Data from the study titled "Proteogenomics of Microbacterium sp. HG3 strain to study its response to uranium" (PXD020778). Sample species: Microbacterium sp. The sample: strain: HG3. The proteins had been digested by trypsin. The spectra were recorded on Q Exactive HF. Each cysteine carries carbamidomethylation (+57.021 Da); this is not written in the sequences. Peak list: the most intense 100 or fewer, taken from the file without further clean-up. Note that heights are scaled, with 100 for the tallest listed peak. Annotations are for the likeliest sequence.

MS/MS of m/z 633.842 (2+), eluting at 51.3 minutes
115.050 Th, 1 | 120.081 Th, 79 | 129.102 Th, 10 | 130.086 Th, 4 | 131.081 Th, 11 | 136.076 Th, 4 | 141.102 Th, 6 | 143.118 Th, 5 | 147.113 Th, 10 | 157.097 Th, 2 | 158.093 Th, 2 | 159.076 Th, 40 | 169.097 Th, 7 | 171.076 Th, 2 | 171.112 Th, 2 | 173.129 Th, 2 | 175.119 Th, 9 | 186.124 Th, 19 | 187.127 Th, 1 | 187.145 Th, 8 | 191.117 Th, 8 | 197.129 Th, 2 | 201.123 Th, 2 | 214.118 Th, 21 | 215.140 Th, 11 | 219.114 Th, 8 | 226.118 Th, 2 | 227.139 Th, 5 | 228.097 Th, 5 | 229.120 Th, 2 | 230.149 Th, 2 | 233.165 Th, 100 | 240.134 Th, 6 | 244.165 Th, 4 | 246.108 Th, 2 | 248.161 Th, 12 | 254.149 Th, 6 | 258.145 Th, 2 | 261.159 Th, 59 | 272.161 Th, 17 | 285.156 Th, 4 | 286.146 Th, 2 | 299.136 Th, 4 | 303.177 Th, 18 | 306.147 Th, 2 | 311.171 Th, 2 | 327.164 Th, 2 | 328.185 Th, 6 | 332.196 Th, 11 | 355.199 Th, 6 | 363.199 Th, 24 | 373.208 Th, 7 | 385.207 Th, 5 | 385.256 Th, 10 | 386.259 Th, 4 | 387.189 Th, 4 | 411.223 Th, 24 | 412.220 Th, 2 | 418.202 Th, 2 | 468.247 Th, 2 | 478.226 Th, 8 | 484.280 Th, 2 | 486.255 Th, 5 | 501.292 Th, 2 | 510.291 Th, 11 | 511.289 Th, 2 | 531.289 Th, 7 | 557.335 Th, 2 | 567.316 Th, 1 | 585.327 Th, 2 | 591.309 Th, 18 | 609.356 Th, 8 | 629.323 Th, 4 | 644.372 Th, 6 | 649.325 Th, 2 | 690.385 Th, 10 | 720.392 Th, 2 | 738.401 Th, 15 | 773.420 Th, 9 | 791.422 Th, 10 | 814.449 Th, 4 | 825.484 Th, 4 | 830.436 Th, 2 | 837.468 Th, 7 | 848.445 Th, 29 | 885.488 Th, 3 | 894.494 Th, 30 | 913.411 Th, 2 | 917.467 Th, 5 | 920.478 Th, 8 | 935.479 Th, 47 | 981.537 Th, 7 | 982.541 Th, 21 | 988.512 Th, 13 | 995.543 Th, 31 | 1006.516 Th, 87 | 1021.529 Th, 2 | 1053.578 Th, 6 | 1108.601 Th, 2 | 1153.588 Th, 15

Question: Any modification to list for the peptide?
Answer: Nope.

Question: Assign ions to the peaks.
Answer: 175.119 -> y1, 363.199 -> y3, 478.226 -> y4, 591.309 -> y5, 690.385 -> y6, 791.422 -> y7, 848.445 -> y8, 935.479 -> y9, 468.247 -> y9^2, 1006.516 -> y10, 1153.588 -> y11, 261.159 -> b2, 332.196 -> b3, 158.093 -> y1-NH3, 773.420 -> y7-H2O, 830.436 -> y8-H2O, 917.467 -> y9-H2O, 988.512 -> y10-H2O, 233.165 -> a2, 173.129 -> int. TV-CO, 191.117 -> int. FA-CO, 201.123 -> int. TV, 219.114 -> int. FA, 229.120 -> int. LD, 240.134 -> int. GTV-H2O, 258.145 -> int. GTV, 306.147 -> int. FAS, 328.185 -> int. VLD, 120.081 -> Imm-F

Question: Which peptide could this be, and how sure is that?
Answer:
* IFASGTVLDTSR	90%
Further peaks fit a co-eluting peptide: TGSTFEIIDQR, charge 2, m/z 633.82; its peaks: 159.076 -> b2, 246.108 -> b3, 303.177 -> y2, 418.202 -> y3, 531.289 -> y4, 644.372 -> y5, 920.478 -> y7, 1021.529 -> y8